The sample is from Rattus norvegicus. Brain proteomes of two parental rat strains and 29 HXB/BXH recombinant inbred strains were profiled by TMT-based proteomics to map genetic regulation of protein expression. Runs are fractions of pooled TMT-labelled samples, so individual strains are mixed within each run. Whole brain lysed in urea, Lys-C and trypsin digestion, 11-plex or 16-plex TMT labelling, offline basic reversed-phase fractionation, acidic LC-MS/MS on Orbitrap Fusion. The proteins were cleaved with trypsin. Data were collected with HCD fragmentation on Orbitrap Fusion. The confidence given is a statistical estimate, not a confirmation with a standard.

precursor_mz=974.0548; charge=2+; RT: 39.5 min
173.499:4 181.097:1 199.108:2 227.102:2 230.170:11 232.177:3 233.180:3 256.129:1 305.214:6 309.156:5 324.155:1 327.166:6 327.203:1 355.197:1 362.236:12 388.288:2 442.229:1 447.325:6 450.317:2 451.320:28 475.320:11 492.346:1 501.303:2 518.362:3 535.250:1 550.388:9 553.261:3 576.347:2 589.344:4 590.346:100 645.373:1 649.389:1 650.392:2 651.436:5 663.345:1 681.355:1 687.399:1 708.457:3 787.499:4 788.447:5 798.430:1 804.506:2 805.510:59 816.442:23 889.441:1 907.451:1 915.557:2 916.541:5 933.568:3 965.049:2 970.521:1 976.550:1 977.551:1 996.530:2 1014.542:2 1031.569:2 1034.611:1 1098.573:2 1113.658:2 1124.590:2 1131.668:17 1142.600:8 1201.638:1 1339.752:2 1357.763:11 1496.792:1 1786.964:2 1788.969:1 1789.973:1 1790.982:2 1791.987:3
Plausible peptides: {"[TMTpro]-GLDPEPTQPGTVK[TMTpro]": "very high, 99%"}
Modifications: a TMTpro tag on the N-terminus and a TMTpro tag on K13 | Formula: C74[13C]14H145N17[15N]4O27 | Error: -1.0 ppm | Matched intensity: 84% | Bonds covered: 12 of 12 | Protein match: Neural cell adhesion molecule 1 (Ncam1, A0A8I6ACD2) | Location: 983-995 | Observed mass: 1946.095 Da | Order not fixed by the main ion series: none
Fragment assignments: 181.097 int(PT-H2O); 199.108 int(PT); 227.102 int(PE); 256.129 int(PGT); 305.214 cleaved tag; 309.156 int(PTQ-H2O); 324.155 int(PEP); 327.166 int(PTQ); 355.197 int(PGTV); 362.236 b1; 447.325 a2; 451.320 y1; 475.320 b2; 550.388 y2; 553.261 int(PEPTQ); 590.346 b3; 651.436 y3; 687.399 b4; 708.457 y4; 787.499 y5-H2O; 788.447 a5; 798.430 b5-H2O; 805.510 y5; 816.442 b5; 915.557 y6-H2O; 916.541 y6-NH3; 933.568 y6; 965.049 precursor-H2O 2+; 996.530 b7-H2O; 1014.542 b7; 1034.611 y7; 1113.658 y8-H2O; 1124.590 b8-H2O; 1131.668 y8; 1142.600 b8; 1339.752 y10-H2O; 1357.763 y10; 1496.792 b12